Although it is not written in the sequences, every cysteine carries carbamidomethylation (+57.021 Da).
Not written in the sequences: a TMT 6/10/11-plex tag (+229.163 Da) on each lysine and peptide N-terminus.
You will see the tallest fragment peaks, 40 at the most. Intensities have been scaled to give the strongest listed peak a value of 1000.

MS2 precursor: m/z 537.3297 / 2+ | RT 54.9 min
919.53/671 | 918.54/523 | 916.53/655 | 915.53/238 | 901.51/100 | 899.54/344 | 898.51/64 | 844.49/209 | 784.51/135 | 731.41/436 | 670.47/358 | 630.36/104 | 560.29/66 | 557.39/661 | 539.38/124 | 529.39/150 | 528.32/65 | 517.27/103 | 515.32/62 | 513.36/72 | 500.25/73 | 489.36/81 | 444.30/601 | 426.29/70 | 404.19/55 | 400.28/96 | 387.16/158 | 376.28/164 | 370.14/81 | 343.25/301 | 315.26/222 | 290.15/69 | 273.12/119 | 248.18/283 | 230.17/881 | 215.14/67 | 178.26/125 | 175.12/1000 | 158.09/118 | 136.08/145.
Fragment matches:
y1-NH3+ 158.09
y1+ 175.12
internal TI 215.14
tag ion 230.17
y2-NH3+ 273.12
y2+ 290.15
a1+ 315.26
b1+ 343.25
y3-NH3+ 387.16
y3+ 404.19
b2-H2O+ 426.29
b2+ 444.30
y4-NH3+ 500.25
y4+ 517.27
precursor-H2O++ 528.32
a3+ 529.39
b3-H2O+ 539.38
b3+ 557.39
y5+ 630.36
b4+ 670.47
y6+ 731.41
b5+ 784.51
b6+ 899.54
Putative IDs:
1. LTILNDR, very high
Molecular formula: C44[13C]4H85N12[15N]O14; Mass error: +0.5 ppm; Intensity explained: 63%; Cleavages seen: 6 of 6; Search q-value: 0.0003

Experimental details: Sampled organism(s): Cricetulus griseus. RIPA lysis, DTT/iodoacetamide, SP3 cleanup, on-bead trypsin digestion, TMT10plex labelling, pooling, basic reversed-phase fractionation into 24 fractions; nanoLC C18 90 min gradient, Orbitrap Fusion Lumos, data-dependent top-15 HCD MS2. Sample conditions: tmt channels: CHO-K1-IgG cells, CHL-YN-IgG cells, lung tissue (triplicates); fraction: 12. The protease used was trypsin. The mass spectrometer used was Orbitrap Fusion Lumos, with HCD as the fragmentation method.